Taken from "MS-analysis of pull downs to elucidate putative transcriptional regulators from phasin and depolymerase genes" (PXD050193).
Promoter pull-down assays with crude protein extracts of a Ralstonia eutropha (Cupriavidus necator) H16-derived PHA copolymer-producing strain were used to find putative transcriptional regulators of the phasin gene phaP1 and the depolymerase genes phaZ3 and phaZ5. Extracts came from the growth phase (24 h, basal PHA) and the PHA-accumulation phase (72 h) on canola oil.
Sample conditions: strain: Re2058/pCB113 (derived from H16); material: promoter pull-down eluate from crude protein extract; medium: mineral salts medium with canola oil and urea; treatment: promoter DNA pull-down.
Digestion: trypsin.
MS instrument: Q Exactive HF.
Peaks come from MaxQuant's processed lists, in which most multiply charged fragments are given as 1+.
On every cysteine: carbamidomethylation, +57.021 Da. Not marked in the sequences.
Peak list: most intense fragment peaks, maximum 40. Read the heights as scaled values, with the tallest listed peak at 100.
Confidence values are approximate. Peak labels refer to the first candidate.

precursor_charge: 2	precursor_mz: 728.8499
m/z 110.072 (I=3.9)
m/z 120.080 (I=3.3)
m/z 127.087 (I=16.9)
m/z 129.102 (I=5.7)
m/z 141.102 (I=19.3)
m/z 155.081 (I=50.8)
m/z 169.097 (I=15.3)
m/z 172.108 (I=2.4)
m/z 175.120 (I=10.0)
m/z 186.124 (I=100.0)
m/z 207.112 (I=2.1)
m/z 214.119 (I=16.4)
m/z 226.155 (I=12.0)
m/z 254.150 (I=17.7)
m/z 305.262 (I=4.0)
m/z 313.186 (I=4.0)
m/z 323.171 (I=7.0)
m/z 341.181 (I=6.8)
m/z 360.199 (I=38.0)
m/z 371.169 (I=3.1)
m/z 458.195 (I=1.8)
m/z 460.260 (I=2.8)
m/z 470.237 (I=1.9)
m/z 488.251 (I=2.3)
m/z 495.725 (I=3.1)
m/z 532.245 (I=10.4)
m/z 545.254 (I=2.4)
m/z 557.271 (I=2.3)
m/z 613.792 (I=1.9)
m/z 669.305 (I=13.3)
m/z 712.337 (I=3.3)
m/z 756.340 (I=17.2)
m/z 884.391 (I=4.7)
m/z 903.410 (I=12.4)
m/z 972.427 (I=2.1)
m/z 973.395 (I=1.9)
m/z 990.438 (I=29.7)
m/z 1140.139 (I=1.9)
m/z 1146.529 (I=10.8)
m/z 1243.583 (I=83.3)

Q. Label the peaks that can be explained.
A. 175.12 [y1 +R] | 360.20 [y3 +GQ] | 532.25 [y5 +GD] | 669.31 [y6 +H] | 756.34 [y7 +S] | 903.41 [y8 +F] | 990.44 [y9 +S] | 495.73 [y9++] | 545.25 [y10++ +V] | 1146.53 [y11 +G] | 1243.58 [y12 +P] | 214.12 [b2 +NV] | 458.20 [y4-NH3] | 972.43 [y9-H2O] | 186.12 [a2] | 127.09 [internal PG-CO] | 155.08 [internal PG] | 254.15 [internal VPG] | 341.18 [internal PGVS] | 488.25 [internal PGVSF] | 110.07 [immonium H] | 120.08 [immonium F]

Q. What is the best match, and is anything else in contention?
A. NVPGVSFSHGDGQR (prob. 99%)

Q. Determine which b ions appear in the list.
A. b2.